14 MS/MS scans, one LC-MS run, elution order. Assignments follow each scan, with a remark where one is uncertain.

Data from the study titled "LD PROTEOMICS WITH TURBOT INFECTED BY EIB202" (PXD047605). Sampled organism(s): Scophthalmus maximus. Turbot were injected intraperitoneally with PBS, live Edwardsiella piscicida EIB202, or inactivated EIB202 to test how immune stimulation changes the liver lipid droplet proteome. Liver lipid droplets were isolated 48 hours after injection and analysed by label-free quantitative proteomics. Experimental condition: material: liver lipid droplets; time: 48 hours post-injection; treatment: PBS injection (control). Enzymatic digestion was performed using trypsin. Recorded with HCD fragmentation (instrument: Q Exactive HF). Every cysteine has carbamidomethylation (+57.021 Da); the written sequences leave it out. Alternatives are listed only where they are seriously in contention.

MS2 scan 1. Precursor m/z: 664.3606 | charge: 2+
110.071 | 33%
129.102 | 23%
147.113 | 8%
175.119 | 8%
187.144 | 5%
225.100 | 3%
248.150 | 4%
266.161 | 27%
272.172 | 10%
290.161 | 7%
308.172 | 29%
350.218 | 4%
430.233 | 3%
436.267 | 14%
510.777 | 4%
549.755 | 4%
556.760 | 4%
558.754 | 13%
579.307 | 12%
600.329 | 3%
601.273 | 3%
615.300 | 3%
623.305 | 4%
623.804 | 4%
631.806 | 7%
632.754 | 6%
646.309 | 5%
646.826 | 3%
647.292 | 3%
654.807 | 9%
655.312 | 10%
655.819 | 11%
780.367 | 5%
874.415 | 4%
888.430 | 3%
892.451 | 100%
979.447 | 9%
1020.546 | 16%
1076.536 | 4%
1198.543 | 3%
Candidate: AVHKPGYLSAER - 90%
Modifications: none
Assignments:
175.119: y1 +R
892.451: y8
1020.546: y9 +K
510.777: y9^2+
579.307: y10^2+ +H
308.172: b3 +AVH
436.267: b4 +K
290.161: b3-18
266.161: int. HK
110.071: Imm-H

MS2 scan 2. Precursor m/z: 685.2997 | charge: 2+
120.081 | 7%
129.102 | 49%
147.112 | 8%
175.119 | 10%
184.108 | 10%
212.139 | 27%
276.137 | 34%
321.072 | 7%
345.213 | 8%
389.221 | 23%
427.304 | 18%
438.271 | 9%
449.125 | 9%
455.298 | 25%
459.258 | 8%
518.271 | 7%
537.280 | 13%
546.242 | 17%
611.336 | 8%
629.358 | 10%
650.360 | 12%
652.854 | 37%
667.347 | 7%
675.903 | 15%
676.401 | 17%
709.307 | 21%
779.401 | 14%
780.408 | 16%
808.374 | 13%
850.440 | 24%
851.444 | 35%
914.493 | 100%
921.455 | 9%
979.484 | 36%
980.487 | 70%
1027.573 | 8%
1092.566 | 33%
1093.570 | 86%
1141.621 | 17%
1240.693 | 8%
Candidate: CCQLVYPGCGR - 90%
Modifications: only the fixed ones
Assignments:
175.119: y1 +R
546.242: y5
709.307: y6 +Y
808.374: y7 +V
921.455: y8 +L
321.072: b2 +CC
449.125: b3 +Q
Likely interfering peptide: M[Oxidation]KLEAEIAQYR (2+), giving b2 276.137, b3 389.221, y4 537.280, y5 650.360, y6 779.401, y7 850.440, y8 979.484, y9 1092.566

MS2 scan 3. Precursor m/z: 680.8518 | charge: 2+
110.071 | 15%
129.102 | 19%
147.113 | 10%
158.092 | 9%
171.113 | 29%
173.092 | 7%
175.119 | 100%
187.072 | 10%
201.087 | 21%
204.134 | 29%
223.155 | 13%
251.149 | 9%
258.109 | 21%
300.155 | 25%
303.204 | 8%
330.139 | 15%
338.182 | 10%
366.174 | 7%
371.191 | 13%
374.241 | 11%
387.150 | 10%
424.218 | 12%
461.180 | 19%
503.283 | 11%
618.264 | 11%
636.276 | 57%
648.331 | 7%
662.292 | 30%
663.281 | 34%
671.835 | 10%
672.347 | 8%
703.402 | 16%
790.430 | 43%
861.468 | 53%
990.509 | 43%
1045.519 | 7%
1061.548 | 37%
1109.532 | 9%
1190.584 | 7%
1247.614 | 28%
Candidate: IGEAEASSIEAVGK - 99%
Modifications: none
Assignments:
147.113: y1 +K
204.134: y2 +G
303.204: y3 +V
374.241: y4 +A
503.283: y5 +E
703.402: y7 +SI
790.430: y8 +S
861.468: y9 +A
990.509: y10 +E
1061.548: y11 +A
1190.584: y12 +E
1247.614: y13 +G
171.113: b2 +IG
300.155: b3 +E
371.191: b4 +A
129.102: y1-18
173.092: int. EA-28
187.072: int. GE
201.087: int. EA
258.109: int. GEA
387.150: int. GEAE

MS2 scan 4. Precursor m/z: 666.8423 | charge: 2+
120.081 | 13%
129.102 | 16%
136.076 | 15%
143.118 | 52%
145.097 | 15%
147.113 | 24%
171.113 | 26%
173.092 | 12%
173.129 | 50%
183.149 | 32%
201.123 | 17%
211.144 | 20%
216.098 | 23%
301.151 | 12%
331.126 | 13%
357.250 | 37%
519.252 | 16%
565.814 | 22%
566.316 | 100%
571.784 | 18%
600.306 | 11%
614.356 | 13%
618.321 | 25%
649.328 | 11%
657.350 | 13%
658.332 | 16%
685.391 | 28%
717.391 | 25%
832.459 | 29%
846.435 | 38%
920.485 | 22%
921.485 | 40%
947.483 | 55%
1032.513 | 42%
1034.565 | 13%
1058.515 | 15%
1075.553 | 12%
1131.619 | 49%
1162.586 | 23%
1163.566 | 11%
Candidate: GLSQDFAEQPIK - 99%
Modifications: none
Assignments:
147.113: y1 +K
357.250: y3 +PI
614.356: y5 +EQ
685.391: y6 +A
832.459: y7 +F
947.483: y8 +D
1075.553: y9 +Q
1162.586: y10 +S
171.113: b2 +GL
129.102: y1-18
1058.515: y9-17
143.118: a2
658.332: prec-17^2+
331.126: int. SQD
120.081: Imm-F
Likely interfering peptide: TAQWEVVTENR (2+), giving b2 173.092, b3 301.151, y4 519.252, y5 618.321, y6 717.391, y7 846.435, y8 1032.513

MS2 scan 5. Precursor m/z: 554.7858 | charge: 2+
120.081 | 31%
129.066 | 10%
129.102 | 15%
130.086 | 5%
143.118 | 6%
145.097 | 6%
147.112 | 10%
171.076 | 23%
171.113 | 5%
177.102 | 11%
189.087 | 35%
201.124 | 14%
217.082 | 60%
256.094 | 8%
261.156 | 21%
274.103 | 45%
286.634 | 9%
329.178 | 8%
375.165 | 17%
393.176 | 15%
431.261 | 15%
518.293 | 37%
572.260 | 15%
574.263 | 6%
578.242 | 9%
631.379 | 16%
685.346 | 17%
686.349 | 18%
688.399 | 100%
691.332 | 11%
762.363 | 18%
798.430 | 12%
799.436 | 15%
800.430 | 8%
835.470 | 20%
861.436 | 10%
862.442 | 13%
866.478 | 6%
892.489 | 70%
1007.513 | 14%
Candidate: TDGFGLSGLNK - 99%
Modifications: none
Assignments:
147.112: y1 +K
261.156: y2 +N
431.261: y4 +GL
518.293: y5 +S
631.379: y6 +L
688.399: y7 +G
835.470: y8 +F
892.489: y9 +G
1007.513: y10 +D
217.082: b2 +TD
274.103: b3 +G
129.102: y1-18
130.086: y1-17
256.094: b3-18
189.087: a2
143.118: int. GL-28
171.113: int. GL
201.124: int. LS
120.081: Imm-F
Likely interfering peptide: RNPM[Oxidation]GLIVALDDNSK (3+), giving b5 572.260, y5 578.242, b6 685.346, y7 762.363, b7 798.430, y8 861.436

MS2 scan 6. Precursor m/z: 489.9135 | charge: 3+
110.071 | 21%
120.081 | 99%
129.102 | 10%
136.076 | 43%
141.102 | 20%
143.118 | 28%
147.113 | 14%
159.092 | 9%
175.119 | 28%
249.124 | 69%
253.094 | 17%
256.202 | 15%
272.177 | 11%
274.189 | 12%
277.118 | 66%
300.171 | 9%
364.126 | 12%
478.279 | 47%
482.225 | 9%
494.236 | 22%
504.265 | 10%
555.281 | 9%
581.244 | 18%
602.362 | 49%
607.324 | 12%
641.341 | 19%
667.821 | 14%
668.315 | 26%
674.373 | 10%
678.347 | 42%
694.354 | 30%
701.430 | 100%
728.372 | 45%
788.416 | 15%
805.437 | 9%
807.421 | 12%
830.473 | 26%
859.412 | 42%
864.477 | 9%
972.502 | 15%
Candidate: HEWQVNGLDELK - 90%
Modifications: none
Assignments:
147.113: y1 +K
504.265: y4 +DEL
674.373: y6 +GL
788.416: y7 +N
581.244: b4
129.102: y1-18
300.171: y5-18^2+
110.071: Imm-H
159.092: Imm-W
Likely interfering peptide: IQDHIMSYGFVR (3+), giving y1 175.119, y2 274.189, y4 478.279, b4 494.236, b5 607.324, y5 641.341, y6 728.372, y7 859.412, y8 972.502

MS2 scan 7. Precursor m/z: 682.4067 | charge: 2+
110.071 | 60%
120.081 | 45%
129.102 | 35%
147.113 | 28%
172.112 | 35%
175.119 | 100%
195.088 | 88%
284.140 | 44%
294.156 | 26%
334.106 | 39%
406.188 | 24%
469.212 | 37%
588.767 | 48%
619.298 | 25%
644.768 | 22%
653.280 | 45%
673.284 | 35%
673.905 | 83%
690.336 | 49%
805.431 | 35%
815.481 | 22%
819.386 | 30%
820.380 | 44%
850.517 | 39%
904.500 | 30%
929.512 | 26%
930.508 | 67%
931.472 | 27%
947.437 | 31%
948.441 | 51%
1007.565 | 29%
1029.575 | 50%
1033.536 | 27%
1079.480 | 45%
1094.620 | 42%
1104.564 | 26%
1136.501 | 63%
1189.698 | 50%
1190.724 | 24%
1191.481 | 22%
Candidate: RIPQELLPIER - 90%
Modifications: none
Assignments:
175.119: y1 +R
1094.620: y9
850.517: b7
1189.698: b10 +PIE
673.905: prec-17^2+

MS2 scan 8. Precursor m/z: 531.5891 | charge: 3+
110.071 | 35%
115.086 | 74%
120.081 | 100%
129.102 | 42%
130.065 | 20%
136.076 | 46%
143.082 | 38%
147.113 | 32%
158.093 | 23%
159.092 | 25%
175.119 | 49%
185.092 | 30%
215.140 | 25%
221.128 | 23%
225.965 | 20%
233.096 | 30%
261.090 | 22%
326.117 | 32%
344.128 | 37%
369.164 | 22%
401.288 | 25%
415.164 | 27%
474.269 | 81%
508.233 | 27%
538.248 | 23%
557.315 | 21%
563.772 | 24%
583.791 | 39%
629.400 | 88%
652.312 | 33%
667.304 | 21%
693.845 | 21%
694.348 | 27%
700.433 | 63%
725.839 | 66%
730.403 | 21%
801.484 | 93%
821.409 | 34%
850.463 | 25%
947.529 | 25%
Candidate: AAFLDHSETLWM[Oxidation]R - 90%
Modifications: oxidation on M12
Assignments:
175.119: y1 +R
508.233: y3 +WM[Oxidation]
538.248: y8^2+
652.312: y10^2+ +LD
725.839: y11^2+ +F
143.082: b2 +AA
158.093: y1-17
557.315: y4-64
693.845: y11-64^2+
115.086: a2
110.071: Imm-H
120.081: Imm-F
159.092: Imm-W
694.348: y11-64^2+ M+1
Likely interfering peptide: EMTAVELIR (2+), giving b2 261.090, y3 401.288, y5 629.400, y6 700.433, y7 801.484

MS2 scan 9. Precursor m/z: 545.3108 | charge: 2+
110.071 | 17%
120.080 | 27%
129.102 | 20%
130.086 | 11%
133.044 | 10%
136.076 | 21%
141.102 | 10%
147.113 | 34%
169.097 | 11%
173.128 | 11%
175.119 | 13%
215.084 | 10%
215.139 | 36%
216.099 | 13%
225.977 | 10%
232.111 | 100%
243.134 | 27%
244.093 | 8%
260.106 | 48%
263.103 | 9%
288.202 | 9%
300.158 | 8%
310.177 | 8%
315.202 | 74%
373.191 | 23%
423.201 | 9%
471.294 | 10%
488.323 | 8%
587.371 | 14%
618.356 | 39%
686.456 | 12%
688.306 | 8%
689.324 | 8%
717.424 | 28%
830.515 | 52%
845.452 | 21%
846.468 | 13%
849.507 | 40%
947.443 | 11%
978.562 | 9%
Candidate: CVLVFGVPAK - 99%
Modifications: only the fixed ones
Assignments:
147.113: y1 +K
315.202: y3 +PA
471.294: y5 +GV
618.356: y6 +F
717.424: y7 +V
830.515: y8 +L
260.106: b2 +CV
373.191: b3 +L
129.102: y1-18
130.086: y1-17
133.044: a1
232.111: a2
141.102: int. PA-28
169.097: int. PA
120.080: Imm-F

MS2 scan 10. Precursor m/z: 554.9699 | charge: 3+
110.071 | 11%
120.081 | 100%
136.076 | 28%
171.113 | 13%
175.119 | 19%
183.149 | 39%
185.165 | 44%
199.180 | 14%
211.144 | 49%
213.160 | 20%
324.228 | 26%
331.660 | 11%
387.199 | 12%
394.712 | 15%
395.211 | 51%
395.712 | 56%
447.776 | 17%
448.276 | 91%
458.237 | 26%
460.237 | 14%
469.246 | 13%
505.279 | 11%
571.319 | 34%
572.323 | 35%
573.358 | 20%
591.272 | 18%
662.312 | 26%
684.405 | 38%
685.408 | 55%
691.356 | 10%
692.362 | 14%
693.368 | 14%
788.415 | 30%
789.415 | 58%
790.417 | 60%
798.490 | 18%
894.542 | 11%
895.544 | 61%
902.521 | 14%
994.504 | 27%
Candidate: RGVM[Oxidation]MAVETVIAELK - 80%; or RGVMM[Oxidation]AVETVIAELK - 10%
Localization is not certain.
Assignments for the leading candidate:
573.358: y5
902.521: y8 +ETV
460.237: b4
591.272: b5 +M
662.312: b6 +A
331.660: b6^2+

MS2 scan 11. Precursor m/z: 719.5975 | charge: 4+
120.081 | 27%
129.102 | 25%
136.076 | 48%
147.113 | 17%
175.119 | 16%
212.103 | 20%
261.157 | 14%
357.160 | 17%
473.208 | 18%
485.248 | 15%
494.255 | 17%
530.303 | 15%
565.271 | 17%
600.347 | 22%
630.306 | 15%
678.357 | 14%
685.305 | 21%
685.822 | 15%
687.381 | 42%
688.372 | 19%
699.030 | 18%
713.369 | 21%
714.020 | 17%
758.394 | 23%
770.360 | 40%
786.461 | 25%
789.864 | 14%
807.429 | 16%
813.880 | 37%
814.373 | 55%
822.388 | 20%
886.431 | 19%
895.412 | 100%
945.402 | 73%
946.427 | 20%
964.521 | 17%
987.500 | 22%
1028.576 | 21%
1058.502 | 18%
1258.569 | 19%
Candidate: IGVM[Oxidation]LPMQTVYSGITSHVHVQMCDR - 85%; or IGVMLPM[Oxidation]QTVYSGITSHVHVQMCDR - 5%
Localization is not certain.
Modifications: oxidation on M4
Assignments for the leading candidate:
175.119: y1 +R
945.402: y7
473.208: y7^2+
685.305: y11^2+
770.360: y13^2+ +GI
813.880: y14^2+ +S
895.412: y15^2+ +Y
630.306: y16^3+ +V
530.303: b5
758.394: b7 +PM
987.500: b9 +QT
357.160: int. PMQ
136.076: Imm-Y
Likely interfering peptide: SGIHSGDYQLAEIVSPGLWK (3+), giving y1 147.113, y5 600.347, y6 687.381, y9 1028.576, b12 1258.569

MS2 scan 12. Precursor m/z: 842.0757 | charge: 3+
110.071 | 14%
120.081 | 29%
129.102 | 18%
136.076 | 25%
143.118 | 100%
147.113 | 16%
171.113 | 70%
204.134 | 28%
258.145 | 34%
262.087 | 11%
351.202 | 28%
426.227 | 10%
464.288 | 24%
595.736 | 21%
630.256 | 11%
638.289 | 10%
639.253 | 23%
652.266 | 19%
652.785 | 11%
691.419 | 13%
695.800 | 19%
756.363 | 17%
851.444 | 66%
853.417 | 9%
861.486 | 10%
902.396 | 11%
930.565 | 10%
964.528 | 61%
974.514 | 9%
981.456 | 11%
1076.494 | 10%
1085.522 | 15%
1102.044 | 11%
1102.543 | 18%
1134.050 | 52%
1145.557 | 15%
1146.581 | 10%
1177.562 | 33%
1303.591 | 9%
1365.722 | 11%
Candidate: AVSPGAMFHNM[Oxidation]SSNIICQVLFGK - 55%; or AVSPGAM[Oxidation]FHNMSSNIICQVLFGK - 45%
Localization is not certain.
Assignments for the leading candidate:
147.113: y1 +K
204.134: y2 +G
351.202: y3 +F
464.288: y4 +L
691.419: y6 +QV
851.444: y7 +C
426.227: y7^2+
964.528: y8 +I
1365.722: y12
1085.522: y19^2+
1134.050: y20^2+ +P
756.363: y20^3+
1177.562: y21^2+ +S
171.113: b2 +AV
258.145: b3 +S
129.102: y1-18
1102.044: y20-64^2+
1145.557: y21-64^2+
143.118: a2
262.087: int. NM[Oxidation]
110.071: Imm-H
120.081: Imm-F
1102.543: y20-64^2+ M+1

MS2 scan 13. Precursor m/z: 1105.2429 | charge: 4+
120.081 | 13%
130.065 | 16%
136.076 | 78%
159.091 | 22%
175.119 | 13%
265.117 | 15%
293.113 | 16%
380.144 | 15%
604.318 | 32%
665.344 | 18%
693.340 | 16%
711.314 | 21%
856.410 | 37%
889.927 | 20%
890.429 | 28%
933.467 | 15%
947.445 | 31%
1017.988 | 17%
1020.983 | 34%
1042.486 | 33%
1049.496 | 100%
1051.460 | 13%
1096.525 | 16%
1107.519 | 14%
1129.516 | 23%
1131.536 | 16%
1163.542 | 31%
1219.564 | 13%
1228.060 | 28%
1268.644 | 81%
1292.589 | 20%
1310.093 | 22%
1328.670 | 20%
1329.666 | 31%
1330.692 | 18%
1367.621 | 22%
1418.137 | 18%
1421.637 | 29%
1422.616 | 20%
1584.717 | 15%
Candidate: ALGHQWYWSYEYTDYEDLGFDSYM[Oxidation]IPTHDLTPGQFR - 90%
Modifications: oxidation on M24
Assignments:
175.119: y1 +R
604.318: y5
933.467: y8 +DLT
1268.644: y11 +PTH
889.927: y15^2+
947.445: y16^2+ +D
1020.983: y17^2+ +F
1049.496: y18^2+ +G
1163.542: y20^2+ +DL
1228.060: y21^2+ +E
693.340: b6
856.410: b7 +Y
1042.486: b8 +W
1129.516: b9 +S
1292.589: b10 +Y
1421.637: b11 +E
711.314: b11^2+
1584.717: b12 +Y
1131.536: y20-64^2+
1219.564: y21-17^2+
265.117: int. YT
293.113: int. YE
380.144: int. SYE
120.081: Imm-F
136.076: Imm-Y
159.091: Imm-W
890.429: y15^2+ M+1

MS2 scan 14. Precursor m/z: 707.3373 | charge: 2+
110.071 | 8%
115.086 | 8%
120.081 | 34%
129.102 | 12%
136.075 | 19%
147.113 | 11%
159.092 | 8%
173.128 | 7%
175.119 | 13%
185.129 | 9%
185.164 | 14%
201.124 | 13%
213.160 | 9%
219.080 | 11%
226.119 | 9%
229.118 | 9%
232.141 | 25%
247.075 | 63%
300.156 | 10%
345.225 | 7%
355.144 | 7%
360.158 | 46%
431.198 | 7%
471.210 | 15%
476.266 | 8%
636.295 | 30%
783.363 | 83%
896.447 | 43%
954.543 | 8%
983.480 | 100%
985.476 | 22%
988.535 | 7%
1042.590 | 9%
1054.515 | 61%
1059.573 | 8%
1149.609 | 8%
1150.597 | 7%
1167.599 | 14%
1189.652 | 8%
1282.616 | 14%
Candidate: MDLASLFCMIGR - 99%
Modifications: only the fixed ones
Assignments:
175.119: y1 +R
232.141: y2 +G
345.225: y3 +I
476.266: y4 +M
636.295: y5 +C
783.363: y6 +F
896.447: y7 +L
983.480: y8 +S
1054.515: y9 +A
1167.599: y10 +L
1282.616: y11 +D
247.075: b2 +MD
360.158: b3 +L
431.198: b4 +A
219.080: a2
173.128: int. SL-28
185.129: int. LA
201.124: int. SL
229.118: int. DL
300.156: int. DLA
120.081: Imm-F